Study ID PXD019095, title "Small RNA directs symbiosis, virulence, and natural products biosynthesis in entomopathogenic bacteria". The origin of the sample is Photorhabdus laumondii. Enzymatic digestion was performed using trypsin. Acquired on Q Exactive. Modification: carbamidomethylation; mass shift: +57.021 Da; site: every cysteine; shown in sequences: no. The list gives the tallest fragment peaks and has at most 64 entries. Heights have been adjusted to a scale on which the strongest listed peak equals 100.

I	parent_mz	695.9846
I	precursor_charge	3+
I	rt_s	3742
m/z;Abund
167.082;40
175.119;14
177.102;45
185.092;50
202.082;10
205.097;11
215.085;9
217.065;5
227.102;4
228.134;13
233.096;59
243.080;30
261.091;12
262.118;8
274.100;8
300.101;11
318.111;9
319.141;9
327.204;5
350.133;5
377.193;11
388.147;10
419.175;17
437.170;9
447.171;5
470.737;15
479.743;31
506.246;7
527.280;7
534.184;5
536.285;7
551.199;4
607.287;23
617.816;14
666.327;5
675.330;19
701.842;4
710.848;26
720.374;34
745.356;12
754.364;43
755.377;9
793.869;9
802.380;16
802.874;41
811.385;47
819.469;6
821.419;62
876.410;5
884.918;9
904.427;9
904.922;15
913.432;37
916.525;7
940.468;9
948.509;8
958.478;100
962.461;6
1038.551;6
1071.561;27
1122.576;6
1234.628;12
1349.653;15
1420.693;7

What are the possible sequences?
EMGFNSADYIHTLTEAMR
Match probability: 0.99

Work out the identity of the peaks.
y1 +R = 175.119; y3 +AM = 377.193; y5 +TE = 607.287; y6 +L = 720.374; y7 +T = 821.419; y8 +H = 958.478; y8++ = 479.743; y9 +I = 1071.561; y9++ = 536.285; y10 +Y = 1234.628; y10++ = 617.816; y11 +D = 1349.653; y11++ = 675.330; y12 +A = 1420.693; y12++ = 710.848; y13++ +S = 754.364; y14++ +N = 811.385; y15++ +F = 884.918; y16++ +G = 913.432; b2 +EM = 261.091; b3 +G = 318.111; y8-H2O = 940.468; y8-H2O++ = 470.737; y9-H2O++ = 527.280; y11-H2O++ = 666.327; y12-H2O++ = 701.842; y13-H2O++ = 745.356; y14-H2O++ = 802.380; y14-NH3++ = 802.874; y15-NH3++ = 876.410; y16-H2O++ = 904.427; y16-NH3++ = 904.922; b2-H2O = 243.080; b3-H2O = 300.101; b4-H2O = 447.171; a2 = 233.096; internal GF-CO = 177.102; internal NS = 202.082; internal GF = 205.097; internal FN = 262.118; internal SAD = 274.100; internal GFN = 319.141; internal ADY = 350.133; internal NSAD = 388.147; internal SADY = 437.170

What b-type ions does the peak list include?
b2 and b3.

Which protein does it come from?
Glutathione hydrolase proenzyme (ggt, A0A6L9JMZ4), residues 298 to 315.

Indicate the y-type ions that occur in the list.
y1, y3, y5, y6, y7, y8, y9, y10, y11, y12, y13, y14, y15 and y16.